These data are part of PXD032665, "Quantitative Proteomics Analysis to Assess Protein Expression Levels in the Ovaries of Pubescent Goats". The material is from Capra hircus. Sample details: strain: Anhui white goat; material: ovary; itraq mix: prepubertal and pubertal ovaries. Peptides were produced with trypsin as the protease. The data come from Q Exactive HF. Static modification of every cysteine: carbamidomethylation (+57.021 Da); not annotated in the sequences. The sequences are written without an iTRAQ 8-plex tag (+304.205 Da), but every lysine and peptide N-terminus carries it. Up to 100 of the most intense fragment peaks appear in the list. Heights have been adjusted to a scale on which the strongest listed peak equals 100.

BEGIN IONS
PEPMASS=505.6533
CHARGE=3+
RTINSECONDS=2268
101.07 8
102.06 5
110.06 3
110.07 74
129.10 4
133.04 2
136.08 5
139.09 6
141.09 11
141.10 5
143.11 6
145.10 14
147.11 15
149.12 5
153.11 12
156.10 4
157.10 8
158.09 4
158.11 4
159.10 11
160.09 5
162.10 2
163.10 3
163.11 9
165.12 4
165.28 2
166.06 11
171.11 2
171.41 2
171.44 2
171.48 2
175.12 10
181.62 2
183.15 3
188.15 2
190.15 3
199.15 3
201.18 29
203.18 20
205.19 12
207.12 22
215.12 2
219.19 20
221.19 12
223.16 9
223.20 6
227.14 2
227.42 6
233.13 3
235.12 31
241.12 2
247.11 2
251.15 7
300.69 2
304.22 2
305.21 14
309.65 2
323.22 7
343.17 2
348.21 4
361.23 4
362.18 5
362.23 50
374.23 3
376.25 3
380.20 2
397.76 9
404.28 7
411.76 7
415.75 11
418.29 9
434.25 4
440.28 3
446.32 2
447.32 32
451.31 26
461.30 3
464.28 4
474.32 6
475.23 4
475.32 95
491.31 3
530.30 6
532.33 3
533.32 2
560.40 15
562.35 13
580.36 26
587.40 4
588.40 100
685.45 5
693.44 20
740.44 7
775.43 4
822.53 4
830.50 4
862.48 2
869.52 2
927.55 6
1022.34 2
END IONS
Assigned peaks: 451.31 = y1, 580.36 = y2, 693.44 = y3, 830.50 = y4, 415.75 = y4++, 927.55 = y5, 464.28 = y5++, 362.23 = b1, 475.32 = b2, 588.40 = b3, 685.45 = b4, 411.76 = b5++, 562.35 = y2-H2O, 447.32 = a2, 560.40 = a3, 207.12 = int. PH-CO, 235.12 = int. PH, 251.15 = int. HI, 102.06 = E immonium, 110.07 = H immonium, 305.21 = cleaved tag
Top candidate: GLLPHIEK, 0.99
Modifications: only the fixed ones; Chemical formula: C56[13C]14H119N17[15N]2O17; Precursor error: -4.0 ppm; Intensity explained: 56%; Backbone bonds with an ion: 7 of 7; Residues whose order the peaks leave open: none